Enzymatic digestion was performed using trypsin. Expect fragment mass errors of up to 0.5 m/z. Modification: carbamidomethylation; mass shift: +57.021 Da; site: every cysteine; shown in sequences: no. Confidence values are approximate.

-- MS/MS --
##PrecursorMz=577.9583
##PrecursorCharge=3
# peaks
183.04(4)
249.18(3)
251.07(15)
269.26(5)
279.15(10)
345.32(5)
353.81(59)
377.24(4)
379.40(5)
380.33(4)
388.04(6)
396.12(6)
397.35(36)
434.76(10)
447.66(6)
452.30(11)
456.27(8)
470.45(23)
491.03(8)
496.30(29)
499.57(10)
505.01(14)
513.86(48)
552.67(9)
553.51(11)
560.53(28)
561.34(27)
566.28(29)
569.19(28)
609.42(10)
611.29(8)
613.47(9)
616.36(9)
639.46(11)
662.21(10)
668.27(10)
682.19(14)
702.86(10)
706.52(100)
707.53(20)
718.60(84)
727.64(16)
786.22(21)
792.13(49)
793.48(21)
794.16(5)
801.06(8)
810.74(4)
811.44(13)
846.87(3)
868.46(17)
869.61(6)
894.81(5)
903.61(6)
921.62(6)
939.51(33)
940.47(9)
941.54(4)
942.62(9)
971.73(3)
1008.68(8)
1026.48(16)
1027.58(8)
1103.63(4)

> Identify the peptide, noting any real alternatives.
MFGFQAEGASPIVQNK[Label:13C(6)15N(2)]
Confidence in the match: secure
Also possible: none close

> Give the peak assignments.
* 706.52 = y6
* 718.60 = y14-18^2
* 353.81 = y6^2
* 792.13 = y15-18^2
* 513.86 = b10^2
* 397.35 = y3
* 939.51 = b9
* 496.30 = y4
* 470.45 = b9^2
* 793.48 = y7
* 707.53 = y6 13C
* 868.46 = b8
* 727.64 = y14^2
* 1026.48 = b10
* 505.01 = b10-18^2
* 811.44 = b7
* 452.30 = y9-18^2
* 553.51 = b11-18^2
* 434.76 = b8^2
* 609.42 = y5
* 668.27 = b13^2
* 279.15 = b2
* 940.47 = b9 13C
* 616.36 = y12-18^2
* 611.29 = b5
* 801.06 = y15^2
* 1027.58 = b10 13C
* 869.61 = b8 13C
* 903.61 = y9-18
* 921.62 = y9
* 379.40 = y3-18
* 269.26 = y2
* 1103.63 = y11-18